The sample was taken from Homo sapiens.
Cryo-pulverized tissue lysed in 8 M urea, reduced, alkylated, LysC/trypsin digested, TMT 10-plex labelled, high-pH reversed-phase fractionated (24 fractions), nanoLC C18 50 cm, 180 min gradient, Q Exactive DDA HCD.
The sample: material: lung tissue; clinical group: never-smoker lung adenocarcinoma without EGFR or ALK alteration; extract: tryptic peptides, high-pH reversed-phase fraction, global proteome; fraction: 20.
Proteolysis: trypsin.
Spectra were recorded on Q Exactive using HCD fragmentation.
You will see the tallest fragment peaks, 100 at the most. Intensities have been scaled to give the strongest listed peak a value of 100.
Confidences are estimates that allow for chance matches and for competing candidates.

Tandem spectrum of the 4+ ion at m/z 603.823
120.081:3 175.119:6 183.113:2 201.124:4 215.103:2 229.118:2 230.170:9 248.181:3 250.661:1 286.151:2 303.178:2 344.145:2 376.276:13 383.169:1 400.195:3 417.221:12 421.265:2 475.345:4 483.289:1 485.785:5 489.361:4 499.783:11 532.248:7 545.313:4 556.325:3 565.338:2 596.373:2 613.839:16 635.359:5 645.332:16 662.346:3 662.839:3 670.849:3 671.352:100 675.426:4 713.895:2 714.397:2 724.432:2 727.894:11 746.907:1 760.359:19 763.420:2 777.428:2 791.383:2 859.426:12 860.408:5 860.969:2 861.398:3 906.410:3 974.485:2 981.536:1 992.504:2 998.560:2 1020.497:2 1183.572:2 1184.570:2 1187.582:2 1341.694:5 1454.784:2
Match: [TMT6plex]-NRLQQELDDLVVDLDNQR [very high]
Mods: a TMT 6/10/11-plex tag on the N-terminus; Calculated monoisotopic mass: 2411.2608 Da; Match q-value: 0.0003; Species: Homo sapiens
Fragment assignments:
- 175.12: y1
- 303.18: y2
- 417.22: y3
- 532.25: y4
- 645.33: y5
- 760.36: y6
- 859.43: y7
- 250.66: b2^2
- 998.56: b6
- 499.78: b6^2
- 556.33: b7^2
- 613.84: b8^2
- 1341.69: b9
- 671.35: b9^2
- 1454.78: b10
- 727.89: b10^2
- 777.43: b11^2
- 286.15: y2-NH3
- 400.20: y3-NH3
- 483.29: b2-NH3
- 596.37: b3-NH3
- 724.43: b4-NH3
- 981.54: b6-NH3
- 662.35: b9-H2O^2
- 662.84: b9-NH3^2
- 201.12: int LD-CO
- 215.10: int VD
- 229.12: int LD
- 344.15: int LDD
- 230.17: tag ion